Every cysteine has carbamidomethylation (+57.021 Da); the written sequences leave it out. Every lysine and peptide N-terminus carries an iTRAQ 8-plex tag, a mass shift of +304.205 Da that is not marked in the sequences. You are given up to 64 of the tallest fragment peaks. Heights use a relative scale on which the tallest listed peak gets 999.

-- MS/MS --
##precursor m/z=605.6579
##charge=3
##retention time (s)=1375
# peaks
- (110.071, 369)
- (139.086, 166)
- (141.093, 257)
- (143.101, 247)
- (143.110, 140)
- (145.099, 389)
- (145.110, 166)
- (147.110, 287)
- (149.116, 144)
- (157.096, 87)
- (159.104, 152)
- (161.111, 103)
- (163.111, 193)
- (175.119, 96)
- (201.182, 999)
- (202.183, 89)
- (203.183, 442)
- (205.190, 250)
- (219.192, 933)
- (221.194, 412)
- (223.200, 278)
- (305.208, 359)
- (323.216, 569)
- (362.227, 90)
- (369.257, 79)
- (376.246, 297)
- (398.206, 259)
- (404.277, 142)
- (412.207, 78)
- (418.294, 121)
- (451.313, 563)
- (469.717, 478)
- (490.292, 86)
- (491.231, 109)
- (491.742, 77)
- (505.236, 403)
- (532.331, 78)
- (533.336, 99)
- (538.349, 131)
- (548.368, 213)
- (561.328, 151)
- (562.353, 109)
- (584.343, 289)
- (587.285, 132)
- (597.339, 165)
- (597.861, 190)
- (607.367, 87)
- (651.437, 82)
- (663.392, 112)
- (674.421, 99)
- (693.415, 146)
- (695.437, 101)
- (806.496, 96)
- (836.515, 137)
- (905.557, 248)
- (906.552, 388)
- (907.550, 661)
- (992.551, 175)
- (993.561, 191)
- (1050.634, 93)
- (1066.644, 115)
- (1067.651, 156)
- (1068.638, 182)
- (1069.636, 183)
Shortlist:
- YSMHDALNQK (prob. 95%)
Molecular formula: C65[13C]14H127N21[15N]2O23S; Matched intensity: 20%; Backbone bonds with an ion: 5 of 9; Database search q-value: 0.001; Measured neutral mass: 1813.952 Da; Specificity: one end was not made by the enzyme; Order not fixed by the main ion series: Y1-H4, N8-Q9
Peak annotations:
| m/z | ion |
|---|---|
| 110.071 | imm. H |
| 305.208 | whole tag |
| 412.207 | b4++ |
| 451.313 | y1 |
| 469.717 | b5++ |
| 505.236 | b6++ |
| 562.353 | y2-NH3 |
| 693.415 | y3 |
| 806.496 | y4 |
| 992.551 | y6 |
| 993.561 | y6 M+1 |

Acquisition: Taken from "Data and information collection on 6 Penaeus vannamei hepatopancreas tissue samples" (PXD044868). Origin (species): Penaeus vannamei. Experimental condition: material: hepatopancreas; treatment: white spot syndrome virus infection; time: 12 h post infection. enzyme=trypsin. What were the spectra measured on? Q Exactive HF.